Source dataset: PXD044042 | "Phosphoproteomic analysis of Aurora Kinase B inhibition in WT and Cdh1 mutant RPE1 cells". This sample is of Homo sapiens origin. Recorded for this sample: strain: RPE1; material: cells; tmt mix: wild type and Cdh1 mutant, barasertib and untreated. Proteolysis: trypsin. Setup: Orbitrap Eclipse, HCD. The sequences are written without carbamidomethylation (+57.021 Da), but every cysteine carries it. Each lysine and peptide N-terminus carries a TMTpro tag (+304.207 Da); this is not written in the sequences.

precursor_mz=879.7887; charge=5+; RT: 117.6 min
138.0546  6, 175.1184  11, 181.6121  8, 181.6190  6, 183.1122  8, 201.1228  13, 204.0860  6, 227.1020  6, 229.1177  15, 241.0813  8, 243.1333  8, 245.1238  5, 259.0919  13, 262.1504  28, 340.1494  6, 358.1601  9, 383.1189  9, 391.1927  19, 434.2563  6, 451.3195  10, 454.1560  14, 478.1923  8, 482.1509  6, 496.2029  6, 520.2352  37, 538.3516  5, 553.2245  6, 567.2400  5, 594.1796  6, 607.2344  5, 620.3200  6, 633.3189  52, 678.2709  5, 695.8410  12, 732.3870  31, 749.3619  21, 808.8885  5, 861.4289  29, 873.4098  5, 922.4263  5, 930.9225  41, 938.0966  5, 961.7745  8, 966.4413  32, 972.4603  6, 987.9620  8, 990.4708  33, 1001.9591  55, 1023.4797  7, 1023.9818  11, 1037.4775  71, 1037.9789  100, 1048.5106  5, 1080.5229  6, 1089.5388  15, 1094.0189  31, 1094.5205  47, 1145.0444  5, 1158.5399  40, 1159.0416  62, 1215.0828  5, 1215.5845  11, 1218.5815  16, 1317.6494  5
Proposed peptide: EGEELGEGERPEEDAAALELS(+79.97)S(+79.97)DEAVEVEEVIEESR - 99%
Mods: phosphorylation on S21 and phosphorylation on S22; Formula: C169[13C]7H283N43[15N]2O81P2; Explained intensity: 84%; Bond coverage: 25 of 35; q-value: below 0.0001; Protein: Caveolae-associated protein 1 (CAVIN1, Q6NZI2); Protein's organism: Homo sapiens
Fragment annotation: 175.1184 [y1], 201.1228 [int VE-CO], 227.1020 [int PE], 229.1177 [int VE], 241.0813 [int EE-H2O], 243.1333 [int EL], 245.1238 [y2-NH3], 259.0919 [int EE], 262.1504 [y2], 340.1494 [int EVE-H2O], 358.1601 [int EVE], 391.1927 [y3], 434.2563 [b1], 520.2352 [y4], 620.3200 [b3], 633.3189 [y5], 695.8410 [b10^2], 732.3870 [y6], 749.3619 [b4], 808.8885 [b12^2], 861.4289 [y7], 873.4098 [b13^2], 930.9225 [b14^2], 966.4413 [b15^2], 972.4603 [y8-H2O], 990.4708 [y8], 1001.9591 [b16^2], 1037.4775 [b17^2], 1037.9789 [b17^2 isotope], 1048.5106 [b7], 1089.5388 [y9], 1094.0189 [b18^2], 1094.5205 [b18^2 isotope], 1158.5399 [b19^2], 1159.0416 [b19^2 isotope], 1215.0828 [b20^2], 1215.5845 [b20^2 isotope], 1218.5815 [y10], 1317.6494 [y11]